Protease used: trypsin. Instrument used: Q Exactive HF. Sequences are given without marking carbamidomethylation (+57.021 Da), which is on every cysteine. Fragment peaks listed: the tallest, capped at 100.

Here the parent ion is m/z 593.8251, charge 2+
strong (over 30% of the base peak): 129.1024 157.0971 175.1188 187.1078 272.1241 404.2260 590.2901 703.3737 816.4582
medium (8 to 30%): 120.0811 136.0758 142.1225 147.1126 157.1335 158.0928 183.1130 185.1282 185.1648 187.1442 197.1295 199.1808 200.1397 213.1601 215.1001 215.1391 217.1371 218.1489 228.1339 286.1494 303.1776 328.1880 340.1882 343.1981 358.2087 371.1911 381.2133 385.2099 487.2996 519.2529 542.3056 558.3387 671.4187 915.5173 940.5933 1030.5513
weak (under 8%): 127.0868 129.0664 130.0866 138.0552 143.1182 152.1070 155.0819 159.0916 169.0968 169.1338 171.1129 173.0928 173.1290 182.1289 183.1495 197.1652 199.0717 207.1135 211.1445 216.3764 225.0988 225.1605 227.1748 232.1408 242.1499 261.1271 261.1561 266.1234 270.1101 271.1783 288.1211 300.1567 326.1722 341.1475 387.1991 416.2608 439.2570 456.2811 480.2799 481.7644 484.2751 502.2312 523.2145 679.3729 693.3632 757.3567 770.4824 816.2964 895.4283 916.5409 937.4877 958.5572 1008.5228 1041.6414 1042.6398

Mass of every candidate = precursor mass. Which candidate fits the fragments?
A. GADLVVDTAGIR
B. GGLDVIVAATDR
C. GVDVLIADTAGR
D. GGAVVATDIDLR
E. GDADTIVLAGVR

Select C (GVDVLIADTAGR). A count of matched b and y ions gives 3 for A, 2 for B, 14 for C, 1 for D and 1 for E.

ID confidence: high
Fragment annotation: b(3) 272.1241, a(2) 129.1024, y(4) 404.2260, y(7) 703.3737, y(6) 590.2901, y(8) 816.4582, b(2) 157.0971, y(1) 175.1188, int. IA-CO 157.1335, int. IA 185.1282, a(4) 343.1981, y(5) 519.2529, b(4) 371.1911, y(10) 1030.5513, y(1)-NH3 158.0928, y(3)-NH3 286.1494, int. VL-CO 185.1648, int. LI-CO 199.1808, int. DVL 328.1880, y(3) 303.1776, int. VL 213.1601, y(9) 915.5173, int. TA-H2O 155.0819, a(5) 456.2811, int. LI 227.1748, int. ADT 288.1211, int. AG 129.0664, int. ADT-H2O 270.1101, int. IAD 300.1567, y(2) 232.1408, y(4)-NH3 387.1991, int. TA 173.0928, b(5) 484.2751, y(5)-NH3 502.2312
Probably mixed in: LTEQGAHTGIVIAALQR (3+, m/z 593.34): b(2) 215.1391, y(3) 416.2608, y(4) 487.2996, y(5) 558.3387, y(6) 671.4187, b(9) 895.4283, y(9) 940.5933, y(10) 1041.6414